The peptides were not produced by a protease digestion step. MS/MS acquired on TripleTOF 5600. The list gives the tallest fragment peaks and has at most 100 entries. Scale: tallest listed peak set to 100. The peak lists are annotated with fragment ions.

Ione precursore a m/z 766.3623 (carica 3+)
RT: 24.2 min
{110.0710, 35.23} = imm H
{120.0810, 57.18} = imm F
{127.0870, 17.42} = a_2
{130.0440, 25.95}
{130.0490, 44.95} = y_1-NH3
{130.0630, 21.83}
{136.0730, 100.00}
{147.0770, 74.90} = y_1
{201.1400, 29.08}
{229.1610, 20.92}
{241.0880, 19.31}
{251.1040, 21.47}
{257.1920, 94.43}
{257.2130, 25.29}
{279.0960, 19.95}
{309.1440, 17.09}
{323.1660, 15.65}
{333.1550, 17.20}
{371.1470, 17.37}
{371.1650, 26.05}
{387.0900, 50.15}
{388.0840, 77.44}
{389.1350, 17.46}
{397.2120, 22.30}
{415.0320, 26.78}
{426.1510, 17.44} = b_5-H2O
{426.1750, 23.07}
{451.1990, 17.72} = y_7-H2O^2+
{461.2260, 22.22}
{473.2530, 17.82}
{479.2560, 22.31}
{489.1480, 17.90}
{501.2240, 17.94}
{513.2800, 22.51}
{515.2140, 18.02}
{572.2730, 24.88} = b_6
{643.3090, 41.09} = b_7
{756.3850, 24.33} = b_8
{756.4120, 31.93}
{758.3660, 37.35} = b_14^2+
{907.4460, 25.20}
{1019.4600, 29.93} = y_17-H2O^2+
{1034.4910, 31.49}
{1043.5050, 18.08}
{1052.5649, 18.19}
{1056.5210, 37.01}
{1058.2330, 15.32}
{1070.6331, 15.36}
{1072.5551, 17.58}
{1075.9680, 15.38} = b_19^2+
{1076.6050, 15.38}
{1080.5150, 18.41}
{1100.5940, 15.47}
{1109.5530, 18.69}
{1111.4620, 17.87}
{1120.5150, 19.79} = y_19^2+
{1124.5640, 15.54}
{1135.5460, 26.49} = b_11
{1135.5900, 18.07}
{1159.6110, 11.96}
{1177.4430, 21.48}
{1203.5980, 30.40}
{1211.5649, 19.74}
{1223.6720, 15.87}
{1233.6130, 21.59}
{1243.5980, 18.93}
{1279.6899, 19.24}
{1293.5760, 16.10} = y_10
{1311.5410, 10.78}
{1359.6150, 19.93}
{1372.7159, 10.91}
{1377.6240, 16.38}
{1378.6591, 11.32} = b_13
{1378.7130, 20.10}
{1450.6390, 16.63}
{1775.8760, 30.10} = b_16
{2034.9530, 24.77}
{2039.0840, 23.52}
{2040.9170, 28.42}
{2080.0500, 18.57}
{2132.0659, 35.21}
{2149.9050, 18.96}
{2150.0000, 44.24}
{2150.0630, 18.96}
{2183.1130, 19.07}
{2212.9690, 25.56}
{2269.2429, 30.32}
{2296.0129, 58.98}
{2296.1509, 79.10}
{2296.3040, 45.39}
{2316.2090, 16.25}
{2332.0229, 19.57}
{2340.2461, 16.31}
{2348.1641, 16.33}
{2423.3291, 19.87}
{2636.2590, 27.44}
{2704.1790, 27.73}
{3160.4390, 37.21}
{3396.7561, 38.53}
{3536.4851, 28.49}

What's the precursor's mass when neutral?
It comes to 2296.065 Da, via (m/z − 1.00728) × 3.

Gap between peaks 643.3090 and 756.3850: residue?
Spacing 113.0760 -> leucine or isoleucine (L/I), residue mass 113.0841.

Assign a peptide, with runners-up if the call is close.
GPSSDKALTFMKDHFLMDEQ 99%

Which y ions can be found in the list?
y1, y10 and y19.

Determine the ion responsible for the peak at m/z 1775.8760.
m/z 1775.8760: b_16, the first 16 residues (GPSSDKALTFMKDHFL), charge 1+.